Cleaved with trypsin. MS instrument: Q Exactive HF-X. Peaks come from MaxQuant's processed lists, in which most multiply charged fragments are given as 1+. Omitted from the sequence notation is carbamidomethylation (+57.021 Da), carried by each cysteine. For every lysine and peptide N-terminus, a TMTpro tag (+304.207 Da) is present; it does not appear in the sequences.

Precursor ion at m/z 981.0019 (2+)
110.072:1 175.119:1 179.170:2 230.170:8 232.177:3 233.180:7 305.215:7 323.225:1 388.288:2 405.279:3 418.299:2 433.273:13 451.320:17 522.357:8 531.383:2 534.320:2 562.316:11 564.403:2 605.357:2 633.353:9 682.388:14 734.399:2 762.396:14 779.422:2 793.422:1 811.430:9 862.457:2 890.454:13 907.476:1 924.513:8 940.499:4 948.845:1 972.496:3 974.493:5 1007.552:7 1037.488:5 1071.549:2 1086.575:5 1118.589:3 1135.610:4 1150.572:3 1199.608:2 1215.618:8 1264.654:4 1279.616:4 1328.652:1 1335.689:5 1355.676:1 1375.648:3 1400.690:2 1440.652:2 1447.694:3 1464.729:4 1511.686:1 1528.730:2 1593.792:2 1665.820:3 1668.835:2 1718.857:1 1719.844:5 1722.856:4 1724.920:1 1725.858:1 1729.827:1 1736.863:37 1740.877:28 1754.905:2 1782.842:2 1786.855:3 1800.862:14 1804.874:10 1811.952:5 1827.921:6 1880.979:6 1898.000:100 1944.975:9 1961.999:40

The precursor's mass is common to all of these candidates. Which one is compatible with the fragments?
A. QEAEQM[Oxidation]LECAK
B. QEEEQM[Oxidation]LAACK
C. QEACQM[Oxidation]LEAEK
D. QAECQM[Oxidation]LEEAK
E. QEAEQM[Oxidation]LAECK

A, peptide QEAEQM[Oxidation]LECAK. For the b and y ions, the match counts are 17 for A, 6 for B, 6 for C, 6 for D and 14 for E.

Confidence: 99%
What each peak is: 305.215 intact tag, 405.279 a1, 433.273 b1, 451.320 y1, 522.357 y2, 534.320 a2, 562.316 b2, 605.357 a3, 633.353 b3, 682.388 y3, 734.399 a4, 762.396 b4, 793.422 y4-H2O, 811.430 y4, 862.457 a5, 890.454 b5, 924.513 y5, 972.496 parent-NH3²⁺, 1007.552 y6-CH4SO, 1037.488 b6, 1071.549 y6, 1086.575 b7-CH4SO, 1135.610 y7-CH4SO, 1150.572 b7, 1199.608 y7, 1215.618 b8-CH4SO, 1264.654 y8-CH4SO, 1279.616 b8, 1328.652 y8, 1335.689 y9-CH4SO, 1375.648 b9-CH4SO, 1464.729 y10-CH4SO, 1528.730 y10